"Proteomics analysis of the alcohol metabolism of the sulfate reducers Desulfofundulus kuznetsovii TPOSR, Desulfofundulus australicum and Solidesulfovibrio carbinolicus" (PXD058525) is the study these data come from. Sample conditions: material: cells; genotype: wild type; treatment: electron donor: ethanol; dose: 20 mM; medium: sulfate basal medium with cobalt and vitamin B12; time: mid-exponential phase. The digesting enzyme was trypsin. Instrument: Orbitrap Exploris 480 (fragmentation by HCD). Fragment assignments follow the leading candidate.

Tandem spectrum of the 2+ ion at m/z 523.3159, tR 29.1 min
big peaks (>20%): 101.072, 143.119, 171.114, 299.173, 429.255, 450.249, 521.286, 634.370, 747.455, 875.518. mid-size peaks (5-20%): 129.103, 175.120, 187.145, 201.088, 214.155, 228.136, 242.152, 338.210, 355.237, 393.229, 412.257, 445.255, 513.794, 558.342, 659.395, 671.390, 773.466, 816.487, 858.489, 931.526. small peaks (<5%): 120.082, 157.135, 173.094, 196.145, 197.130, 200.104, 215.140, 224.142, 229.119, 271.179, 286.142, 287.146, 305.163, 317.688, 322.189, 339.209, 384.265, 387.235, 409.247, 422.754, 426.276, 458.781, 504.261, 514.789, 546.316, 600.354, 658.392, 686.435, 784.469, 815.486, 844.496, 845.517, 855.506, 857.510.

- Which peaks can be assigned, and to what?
  175.120: y1, 322.189: y2, 393.229: y3, 450.249: y4, 521.286: y5, 634.370: y6, 317.688: y6++, 747.455: y7, 875.518: y8, 171.114: b2, 299.173: b3, 412.257: b4, 305.163: y2-NH3, 504.261: y5-NH3, 858.489: y8-NH3, 143.119: a2, 271.179: a3, 384.265: a4, 200.104: AGA internal, 214.155: QL-CO internal, 228.136: VQ internal, 242.152: QL internal, 355.237: QLL internal, 426.276: QLLA internal, 101.072: immonium Q, 120.082: immonium F

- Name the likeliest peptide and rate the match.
  AVQLLAGAFR (99%)

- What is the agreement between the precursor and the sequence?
  Calculated m/z: 523.3113; error: +8.8 ppm.

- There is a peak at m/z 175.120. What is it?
  The annotation at m/z 175.120 is y1, which stands for the last residue (R), charge 1+.

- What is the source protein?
  Uncharacterized protein (C3Y92_18570, A0A4P6HQY1, Solidesulfovibrio carbinolicus), residues 27 to 36.